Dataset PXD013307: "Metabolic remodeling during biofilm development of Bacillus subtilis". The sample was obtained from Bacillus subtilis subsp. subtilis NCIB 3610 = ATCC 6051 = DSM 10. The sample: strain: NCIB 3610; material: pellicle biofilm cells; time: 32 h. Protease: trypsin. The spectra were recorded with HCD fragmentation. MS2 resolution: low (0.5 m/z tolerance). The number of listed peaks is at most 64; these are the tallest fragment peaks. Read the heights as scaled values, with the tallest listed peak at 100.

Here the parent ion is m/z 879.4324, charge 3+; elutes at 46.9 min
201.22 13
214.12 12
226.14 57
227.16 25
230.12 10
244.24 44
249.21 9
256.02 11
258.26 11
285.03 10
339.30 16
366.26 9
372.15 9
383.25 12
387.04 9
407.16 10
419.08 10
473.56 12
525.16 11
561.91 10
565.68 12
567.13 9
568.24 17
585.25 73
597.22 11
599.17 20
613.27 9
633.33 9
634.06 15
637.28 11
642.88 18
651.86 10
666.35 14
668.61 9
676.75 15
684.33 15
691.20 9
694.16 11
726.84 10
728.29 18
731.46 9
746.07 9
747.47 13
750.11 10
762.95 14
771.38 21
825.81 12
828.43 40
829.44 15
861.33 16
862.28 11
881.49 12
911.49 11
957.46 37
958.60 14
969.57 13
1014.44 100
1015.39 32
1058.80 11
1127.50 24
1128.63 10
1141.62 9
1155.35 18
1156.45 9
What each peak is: 387.04 -> y3, 585.25 -> y5, 684.33 -> y6, 771.38 -> y7, 828.43 -> y8, 957.46 -> y9, 1014.44 -> y10, 1127.50 -> y11, 676.75 -> y13++, 1155.35 -> b10, 642.88 -> b11++, 691.20 -> b12++, 568.24 -> y5-NH3, 666.35 -> y6-H2O, 230.12 -> a3, 694.16 -> b6 or y19+++, 829.44 -> y8 13C, 958.60 -> y9 13C, 1015.39 -> y10 13C, 1128.63 -> y11 13C, 1156.45 -> b10 13C
Peptide matches:
1. AEGWIHSVC[Carbamidomethyl]DEPQIGEGSVPTVLR - 0.99
Chemical formula: C114H178N32O38S
Monoisotopic mass: 2635.2701 Da
Matched intensity: 47%
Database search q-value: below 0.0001
Organism: Bacillus subtilis
Observed mass: 2635.275 Da